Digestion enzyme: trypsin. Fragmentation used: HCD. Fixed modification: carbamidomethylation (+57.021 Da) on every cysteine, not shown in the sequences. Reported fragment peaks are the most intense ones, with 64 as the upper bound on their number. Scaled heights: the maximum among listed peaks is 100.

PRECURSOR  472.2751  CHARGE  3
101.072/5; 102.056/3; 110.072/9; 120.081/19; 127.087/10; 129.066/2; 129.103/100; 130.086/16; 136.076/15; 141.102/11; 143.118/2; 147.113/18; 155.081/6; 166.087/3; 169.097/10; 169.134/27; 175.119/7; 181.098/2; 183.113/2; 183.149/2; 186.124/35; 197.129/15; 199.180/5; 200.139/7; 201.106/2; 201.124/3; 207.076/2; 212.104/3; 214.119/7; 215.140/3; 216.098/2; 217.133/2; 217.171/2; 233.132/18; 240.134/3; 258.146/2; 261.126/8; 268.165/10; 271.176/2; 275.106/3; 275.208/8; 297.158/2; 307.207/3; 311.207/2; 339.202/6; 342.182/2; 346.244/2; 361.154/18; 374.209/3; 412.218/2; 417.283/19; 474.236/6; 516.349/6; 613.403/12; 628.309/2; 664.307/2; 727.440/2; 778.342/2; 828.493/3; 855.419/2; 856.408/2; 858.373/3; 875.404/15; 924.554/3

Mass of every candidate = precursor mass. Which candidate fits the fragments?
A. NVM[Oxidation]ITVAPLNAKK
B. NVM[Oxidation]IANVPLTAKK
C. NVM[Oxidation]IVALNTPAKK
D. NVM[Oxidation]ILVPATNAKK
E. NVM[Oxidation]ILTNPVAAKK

E, which is NVM[Oxidation]ILTNPVAAKK. Matched fragment ions of the b and y series: 6 for A, 6 for B, 6 for C, 7 for D and 12 for E.

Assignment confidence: confident
Assignments: y1-H2O (129.103); y1-NH3 (130.086); y1 (147.113); a2 (186.124); b2 (214.119); PVA internal (268.165); AAK internal (271.176); y2 (275.208); b3-CH4SO (297.158); y6++ (307.207); PVAA internal (339.202); y3 (346.244); b3 (361.154); M[Oxidation]IL internal (374.209); TNPV internal (412.218); y4 (417.283); b4 (474.236); y5 (516.349); y6 (613.403); y7 (727.440); y8 (828.493); y9-NH3 (924.554)